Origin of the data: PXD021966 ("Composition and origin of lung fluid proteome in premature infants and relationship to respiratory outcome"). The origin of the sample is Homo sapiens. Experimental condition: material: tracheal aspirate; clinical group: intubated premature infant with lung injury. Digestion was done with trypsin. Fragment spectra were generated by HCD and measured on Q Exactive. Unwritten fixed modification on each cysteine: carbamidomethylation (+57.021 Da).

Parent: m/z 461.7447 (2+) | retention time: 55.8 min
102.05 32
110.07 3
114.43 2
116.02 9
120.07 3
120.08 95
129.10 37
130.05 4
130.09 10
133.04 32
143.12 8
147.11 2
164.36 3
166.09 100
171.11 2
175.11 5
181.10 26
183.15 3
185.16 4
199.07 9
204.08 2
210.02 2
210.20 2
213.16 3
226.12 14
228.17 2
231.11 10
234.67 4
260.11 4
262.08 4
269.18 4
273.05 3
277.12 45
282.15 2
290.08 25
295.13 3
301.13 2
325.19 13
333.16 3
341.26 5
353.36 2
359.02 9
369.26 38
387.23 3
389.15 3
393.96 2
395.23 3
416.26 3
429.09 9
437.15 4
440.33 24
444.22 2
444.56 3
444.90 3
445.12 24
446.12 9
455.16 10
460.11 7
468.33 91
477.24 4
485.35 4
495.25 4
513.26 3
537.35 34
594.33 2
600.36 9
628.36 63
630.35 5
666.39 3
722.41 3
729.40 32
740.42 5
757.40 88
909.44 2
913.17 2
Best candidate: RLVVCEF, probability 0.80; else other, probability 0.20
Peak assignments: 166.09 [y1]; 295.13 [y2]; 455.16 [y3]; 369.26 [b3]; 468.33 [b4]; 234.67 [b4^2]; 628.36 [b5]; 757.40 [b6]; 277.12 [y2-18]; 437.15 [y3-18]; 341.26 [a3]; 440.33 [a4]; 600.36 [a5]; 729.40 [a6]; 185.16 [internal-LV-28]; 213.16 [internal-LV]; 260.11 [internal-VC]; 262.08 [internal-CE-28]; 290.08 [internal-CE]; 389.15 [internal-VCE]; 102.05 [imm(E)]; 120.08 [imm(F)]; 133.04 [imm(C(cam))]